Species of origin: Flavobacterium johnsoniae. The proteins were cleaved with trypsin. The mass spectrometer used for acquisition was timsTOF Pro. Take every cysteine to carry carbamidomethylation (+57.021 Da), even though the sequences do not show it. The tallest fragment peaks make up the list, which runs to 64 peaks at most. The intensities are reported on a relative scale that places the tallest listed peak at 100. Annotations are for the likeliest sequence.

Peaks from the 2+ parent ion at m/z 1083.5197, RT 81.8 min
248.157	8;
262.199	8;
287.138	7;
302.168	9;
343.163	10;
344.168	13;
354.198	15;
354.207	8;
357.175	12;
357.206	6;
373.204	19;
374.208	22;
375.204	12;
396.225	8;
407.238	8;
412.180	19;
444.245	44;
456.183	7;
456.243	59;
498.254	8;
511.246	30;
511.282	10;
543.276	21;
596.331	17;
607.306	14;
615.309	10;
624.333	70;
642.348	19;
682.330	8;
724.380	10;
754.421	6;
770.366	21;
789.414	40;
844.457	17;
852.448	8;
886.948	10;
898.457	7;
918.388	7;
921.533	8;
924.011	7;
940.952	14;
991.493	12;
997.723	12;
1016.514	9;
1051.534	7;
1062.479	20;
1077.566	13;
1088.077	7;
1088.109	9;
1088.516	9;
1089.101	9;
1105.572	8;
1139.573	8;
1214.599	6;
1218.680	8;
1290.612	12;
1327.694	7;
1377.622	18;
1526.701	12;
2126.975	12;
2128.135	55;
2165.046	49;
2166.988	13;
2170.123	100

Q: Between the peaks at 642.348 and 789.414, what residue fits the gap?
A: Observed difference: 147.066. Matching residue: phenylalanine (F). Residue mass: 147.068.

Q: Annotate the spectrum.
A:
373.204,y3
444.245,y4
607.306,y5
770.366,y6
1062.479,y8
1290.612,y10
1377.622,y11
940.952,y16²⁺
343.163,b4
456.243,b5
543.276,b6
642.348,b7
789.414,b8
991.493,b10
624.333,b7-H2O

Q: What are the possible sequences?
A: DAVGLSVFSDIYEYYAPEK [99%]

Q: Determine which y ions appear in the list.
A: y3, y4, y5, y6, y8, y10, y11 and y16.

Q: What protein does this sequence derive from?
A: DUF58 domain-containing protein (Fjoh_1349, A5FK90), residues 127 to 145.

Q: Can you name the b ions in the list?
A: b4, b5, b6, b7, b8 and b10.